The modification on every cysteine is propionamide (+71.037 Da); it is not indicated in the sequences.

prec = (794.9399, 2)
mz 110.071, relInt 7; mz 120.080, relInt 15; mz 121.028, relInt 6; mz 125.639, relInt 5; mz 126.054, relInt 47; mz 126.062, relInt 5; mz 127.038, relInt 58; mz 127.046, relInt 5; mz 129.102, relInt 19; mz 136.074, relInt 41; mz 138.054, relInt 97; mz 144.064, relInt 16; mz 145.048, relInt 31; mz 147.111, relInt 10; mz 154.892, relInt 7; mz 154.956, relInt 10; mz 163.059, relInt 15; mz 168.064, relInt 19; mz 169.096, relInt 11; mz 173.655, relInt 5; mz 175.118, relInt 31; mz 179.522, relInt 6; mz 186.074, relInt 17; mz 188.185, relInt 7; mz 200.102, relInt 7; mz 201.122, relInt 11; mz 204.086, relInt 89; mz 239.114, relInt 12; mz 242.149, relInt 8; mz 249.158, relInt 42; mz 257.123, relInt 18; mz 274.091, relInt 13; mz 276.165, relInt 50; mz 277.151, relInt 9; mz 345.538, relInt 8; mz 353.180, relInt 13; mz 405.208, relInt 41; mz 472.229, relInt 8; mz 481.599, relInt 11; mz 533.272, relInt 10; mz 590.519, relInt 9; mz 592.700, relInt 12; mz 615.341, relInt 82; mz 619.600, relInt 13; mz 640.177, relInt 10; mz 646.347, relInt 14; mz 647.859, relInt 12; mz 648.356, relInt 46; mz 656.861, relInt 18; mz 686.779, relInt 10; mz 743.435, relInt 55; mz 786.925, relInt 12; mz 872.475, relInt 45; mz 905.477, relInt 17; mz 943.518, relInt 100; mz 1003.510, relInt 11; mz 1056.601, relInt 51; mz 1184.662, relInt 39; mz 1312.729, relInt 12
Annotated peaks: 175.118 y1+ +R | 276.165 y2+ +T | 615.341 y5+ +PLE | 743.435 y6+ +K | 872.475 y7+ +E | 943.518 y8+ +A | 1056.601 y9+ +L | 1312.729 y11+ +QQ | 656.861 y11++ | 277.151 b2+ +YL | 405.208 b3+ +Q | 533.272 b4+ +Q | 646.347 b5+ +L | 1184.662 b10+ | 647.859 y11-H2O++ | 648.356 b11-H2O++ | 249.158 a2+ | 242.149 internal LQ | 257.123 internal QQ | 136.074 imm Y
Best candidate: YLQQLAEKPLETR 0.99
Mods: none
Precursor mass error: +2.0 ppm
Share of listed intensity explained: 51%
Bonds covered: 10 of 12
Species: Homo sapiens
Residues whose order the peaks leave open: Y1-L2, P9-L10

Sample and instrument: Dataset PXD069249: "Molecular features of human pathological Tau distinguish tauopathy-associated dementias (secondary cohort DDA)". The sample is from Homo sapiens. Brain homogenised, sarkosyl-insoluble fraction isolated, FASP digestion with trypsin, C18 desalting; nanoLC (120 min gradient, C18) on Q Exactive, label-free DDA with HCD. Sample conditions: material: brain tissue, Brodmann area 39; extract: sarkosyl-insoluble fraction; clinical group: progressive supranuclear palsy. The proteins had been digested by trypsin. For these measurements the instrument was Q Exactive HF and fragmentation was done by HCD.